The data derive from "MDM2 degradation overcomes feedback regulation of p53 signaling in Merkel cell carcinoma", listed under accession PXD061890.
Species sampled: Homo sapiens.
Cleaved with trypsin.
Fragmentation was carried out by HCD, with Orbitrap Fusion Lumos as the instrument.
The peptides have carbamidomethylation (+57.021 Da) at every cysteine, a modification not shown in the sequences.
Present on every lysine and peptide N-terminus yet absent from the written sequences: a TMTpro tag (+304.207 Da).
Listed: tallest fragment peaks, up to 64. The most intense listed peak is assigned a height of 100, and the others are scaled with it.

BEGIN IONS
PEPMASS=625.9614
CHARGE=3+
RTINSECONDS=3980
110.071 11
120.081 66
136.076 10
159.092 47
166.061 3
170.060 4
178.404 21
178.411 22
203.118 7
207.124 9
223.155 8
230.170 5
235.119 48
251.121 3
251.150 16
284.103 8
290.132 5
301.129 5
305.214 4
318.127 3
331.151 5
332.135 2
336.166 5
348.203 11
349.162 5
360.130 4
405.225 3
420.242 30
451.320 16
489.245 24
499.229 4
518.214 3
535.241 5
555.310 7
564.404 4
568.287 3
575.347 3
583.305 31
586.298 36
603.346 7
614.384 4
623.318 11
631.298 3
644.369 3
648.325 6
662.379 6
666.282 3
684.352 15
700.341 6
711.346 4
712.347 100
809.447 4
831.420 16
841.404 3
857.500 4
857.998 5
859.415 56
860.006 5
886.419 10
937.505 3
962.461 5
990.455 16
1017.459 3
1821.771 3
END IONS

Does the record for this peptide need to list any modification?
Nope.

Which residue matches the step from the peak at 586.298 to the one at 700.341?
The step is 114.043; asparagine (N) has residue mass 114.043 and matches it.

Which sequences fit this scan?
DYEFMWNPHLGY
Assignment confidence: 0.99

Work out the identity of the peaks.
immonium H 110.071; immonium F 120.081; immonium Y 136.076; immonium W 159.092; int(PH-CO) 207.124; int(HL-CO) 223.155; int(PH) 235.119; int(HL) 251.150; int(MW-CO) 290.132; int(WN) 301.129; cleaved tag 305.214; int(MW) 318.127; int(PHL) 348.203; int(NPH) 349.162; int(PHLG) 405.225; b1 420.242; y4 489.245; int(WNPH) 535.241; a2 555.310; b2 583.305; y5 586.298; a3 684.352; y6 700.341; b3 712.347; a4 831.420; b4-H2O 841.404; b4 859.415; y7 886.419; a5 962.461; b5 990.455; y8 1017.459

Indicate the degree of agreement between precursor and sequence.
Computed m/z 625.9614, giving +0.1 ppm error.